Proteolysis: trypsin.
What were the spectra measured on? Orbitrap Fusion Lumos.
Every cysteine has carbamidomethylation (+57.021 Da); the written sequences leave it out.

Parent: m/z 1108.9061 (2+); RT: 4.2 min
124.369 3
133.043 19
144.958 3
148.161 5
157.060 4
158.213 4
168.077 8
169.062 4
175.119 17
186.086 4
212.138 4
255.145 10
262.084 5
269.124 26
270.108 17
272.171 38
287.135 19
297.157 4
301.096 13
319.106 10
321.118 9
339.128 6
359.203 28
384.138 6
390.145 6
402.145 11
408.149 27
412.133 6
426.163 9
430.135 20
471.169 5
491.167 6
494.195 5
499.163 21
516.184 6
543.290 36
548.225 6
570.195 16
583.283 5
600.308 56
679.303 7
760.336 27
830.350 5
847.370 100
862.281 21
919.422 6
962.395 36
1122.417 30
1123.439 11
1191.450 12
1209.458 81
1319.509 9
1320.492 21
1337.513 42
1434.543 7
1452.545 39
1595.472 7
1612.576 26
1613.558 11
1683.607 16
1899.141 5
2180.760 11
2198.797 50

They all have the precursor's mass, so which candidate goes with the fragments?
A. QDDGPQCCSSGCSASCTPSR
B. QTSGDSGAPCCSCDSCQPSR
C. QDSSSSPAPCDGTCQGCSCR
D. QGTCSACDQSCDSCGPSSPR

Option D, QGTCSACDQSCDSCGPSSPR. b and y ions matched to peaks: 2 for A, 2 for B, 1 for C and 16 for D.

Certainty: 99%
Assigned peaks: 133.04: immonium C(cam); 168.08: b_2-H2O; 169.06: b_2-NH3; 175.12: y_1; 186.09: b_2; 255.15: y_2-NH3; 262.08: internal TC; 269.12: b_3-H2O; 270.11: b_3-NH3; 272.17: y_2; 287.14: b_3; 301.10: internal GTC-H2O; 319.11: internal GTC; 359.20: y_3; 402.15: internal SCGP; 430.14: b_4-NH3; 516.18: b_5-H2O; 543.29: y_5; 583.28: y_6-NH3; 600.31: y_6; 760.34: y_7; 830.35: y_8-NH3; 847.37: y_8; 862.28: b_8-H2O; 962.40: y_9; 1122.42: y_10; 1191.45: y_11-H2O; 1209.46: y_11; 1319.51: y_12-H2O; 1320.49: y_12-NH3; 1337.51: y_12; 1434.54: y_13-H2O; 1452.55: y_13; 1612.58: y_14; 1683.61: y_15